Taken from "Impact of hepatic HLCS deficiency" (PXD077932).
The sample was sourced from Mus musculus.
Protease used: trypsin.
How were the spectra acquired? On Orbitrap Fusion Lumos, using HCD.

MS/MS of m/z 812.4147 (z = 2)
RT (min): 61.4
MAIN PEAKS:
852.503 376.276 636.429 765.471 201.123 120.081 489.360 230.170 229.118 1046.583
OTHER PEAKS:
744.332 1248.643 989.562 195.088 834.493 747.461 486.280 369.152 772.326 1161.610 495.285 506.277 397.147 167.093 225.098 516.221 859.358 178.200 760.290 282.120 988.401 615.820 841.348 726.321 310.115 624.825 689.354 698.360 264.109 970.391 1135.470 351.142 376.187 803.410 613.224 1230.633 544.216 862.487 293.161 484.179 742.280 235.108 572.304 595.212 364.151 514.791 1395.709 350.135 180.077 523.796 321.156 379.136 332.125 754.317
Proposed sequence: DLFSDGHSEFLK[TMT6plex] 99%
Elemental formula: C71[13C]4H111N16[15N]O23
Matched intensity: 89%
Bond coverage: 10 of 11
From protein: Protein disulfide-isomerase A3 (Pdia3, P27773)
Protein positions: 162-173
Species: Mus musculus
Residues whose order the peaks leave open: D1-L2
Assigned peaks: 376.276 y1 | 489.360 y2 | 636.429 y3 | 765.471 y4 | 852.503 y5 | 989.562 y6 | 495.285 y6²⁺ | 1046.583 y7 | 523.796 y7²⁺ | 1161.610 y8 | 1248.643 y9 | 624.825 y9²⁺ | 1395.709 y10 | 698.360 y10²⁺ | 229.118 b2 | 376.187 b3 | 772.326 b7 | 859.358 b8 | 988.401 b9 | 1135.470 b10 | 747.461 y4-H2O | 834.493 y5-H2O | 486.280 y6-H2O²⁺ | 514.791 y7-H2O²⁺ | 572.304 y8-H2O²⁺ | 1230.633 y9-H2O | 615.820 y9-H2O²⁺ | 689.354 y10-H2O²⁺ | 754.317 b7-H2O | 841.348 b8-H2O | 970.391 b9-H2O | 201.123 a2 | 744.332 a7 | 803.410 p-H2O²⁺ | 167.093 int. GH-CO | 195.088 int. GH | 225.098 int. HS | 235.108 int. FS | 264.109 int. GHS-H2O | 282.120 int. GHS | 310.115 int. DGH | 332.125 int. FSD-H2O | 350.135 int. FSD | 364.151 int. SEF | 397.147 int. SDGH | 120.081 immonium F | 230.170 intact tag